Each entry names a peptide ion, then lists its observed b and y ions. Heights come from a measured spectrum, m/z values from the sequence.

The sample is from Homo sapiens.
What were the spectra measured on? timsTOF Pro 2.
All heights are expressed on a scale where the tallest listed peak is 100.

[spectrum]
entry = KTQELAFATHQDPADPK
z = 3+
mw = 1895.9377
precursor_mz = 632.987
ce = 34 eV
#m/z  rel. int.  Ion
244.166  66  y2
358.208  43  b3
359.193  45  y3
527.282  52  y5
600.335  61  b5
628.325  52  b11 2+
642.309  58  y6
649.312  70  y12 2+
685.839  57  b12 2+
769.884  70  b14 2+
770.376  63  y14 2+
827.397  100  b15 2+
1127.584  42  b10

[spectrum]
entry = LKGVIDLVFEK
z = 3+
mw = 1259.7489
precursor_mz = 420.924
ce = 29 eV
#m/z  rel. int.  Ion
276.155  58  y2
299.208  54  b3
398.276  24  b4
423.224  100  y3
522.292  55  y4
626.387  42  b6
739.471  45  b7
750.403  29  y6
838.540  34  b8

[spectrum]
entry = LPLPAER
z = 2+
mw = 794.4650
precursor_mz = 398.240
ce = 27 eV
#m/z  rel. int.  Ion
304.162  16  y2
324.228  9  b3
375.199  14  y3
421.281  14  b4
472.251  100  y4
585.336  21  y5
682.388  18  y6

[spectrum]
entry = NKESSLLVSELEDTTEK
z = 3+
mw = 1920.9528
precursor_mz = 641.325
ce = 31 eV
#m/z  rel. int.  Ion
436.248  68  b8 2+
478.251  75  y4
526.243  85  y9 2+
544.285  97  b10 2+
546.252  29  b5
593.278  43  y5
659.336  63  b6
722.320  59  y6
772.420  80  b7
835.404  45  y7
871.488  100  b8
958.520  54  b9
964.447  48  y8
1051.479  50  y9
1087.563  71  b10
1150.547  69  y10

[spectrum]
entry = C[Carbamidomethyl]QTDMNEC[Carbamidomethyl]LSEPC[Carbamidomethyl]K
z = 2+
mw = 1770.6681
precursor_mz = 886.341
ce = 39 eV
#m/z  rel. int.  Ion
289.096  52  b2
307.143  41  y2
390.144  100  b3
404.196  66  y3
505.171  57  b4
533.239  35  y4
620.271  62  y5
733.355  47  y6
750.255  48  b6
879.297  90  b7
893.386  28  y7
1022.428  46  y8
1039.328  51  b8
1136.471  30  y9
1267.512  28  y10
1368.486  32  b11
1483.586  36  y12

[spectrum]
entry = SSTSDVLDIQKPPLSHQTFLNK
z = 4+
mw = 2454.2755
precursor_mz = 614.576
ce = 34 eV
#m/z  rel. int.  Ion
521.308  57  y4
622.356  100  y5
641.351  94  y11 2+
705.399  98  y12 2+
741.396  54  b14 2+
750.414  33  y6
769.428  88  y13 2+
883.483  73  y15 2+
887.473  62  y7
940.025  80  y16 2+
1090.589  39  y19 2+
1281.695  59  y11

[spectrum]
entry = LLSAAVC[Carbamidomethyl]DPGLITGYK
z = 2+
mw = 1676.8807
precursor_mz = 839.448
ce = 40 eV
#m/z  rel. int.  Ion
314.207  38  b3
367.198  27  y3
385.245  60  b4
456.282  41  b5
468.245  47  y4
555.350  100  b6
581.329  43  y5
715.381  29  b7
751.435  25  y7
830.408  48  b8
848.488  57  y8
963.515  22  y9
1123.545  71  y10
1210.650  34  b12
1222.614  21  y11
1293.651  10  y12

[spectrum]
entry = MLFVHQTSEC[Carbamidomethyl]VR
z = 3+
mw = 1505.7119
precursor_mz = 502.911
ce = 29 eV
#m/z  rel. int.  Ion
434.218  27  y3
508.733  100  y8 2+
537.258  33  b9 2+
558.267  52  y9 2+
563.261  41  y4
628.328  24  b5
631.801  67  y10 2+
650.293  63  y5
688.343  38  y11 2+
751.340  51  y6
879.399  60  y7
1016.458  35  y8
1115.526  3  y9

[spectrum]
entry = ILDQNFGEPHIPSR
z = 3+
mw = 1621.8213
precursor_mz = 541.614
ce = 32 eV
#m/z  rel. int.  Ion
305.177  14  y5 2+
342.202  18  b3
353.703  35  y6 2+
359.204  100  y3
418.225  17  y7 2+
446.735  16  y8 2+
472.288  42  y4
520.270  10  y9 2+
577.291  23  y10 2+
584.304  12  b5
609.347  20  y5
632.820  74  b11 2+
641.320  12  y11 2+
681.346  19  b12 2+
698.834  35  y12 2+
706.399  86  y6
731.372  8  b6
755.376  27  y13 2+
835.442  18  y7
892.464  29  y8
1039.532  10  y9
1151.548  11  b10
1153.575  7  y10
1396.660  4  y12

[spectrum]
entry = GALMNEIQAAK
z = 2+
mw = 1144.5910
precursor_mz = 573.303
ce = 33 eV
#m/z  rel. int.  Ion
242.150  83  b3
417.246  26  y4
487.233  43  b5
530.330  49  y5
659.372  28  y6
773.415  100  y7
857.419  25  b8
904.456  10  y8
999.493  61  b10
1017.540  57  y9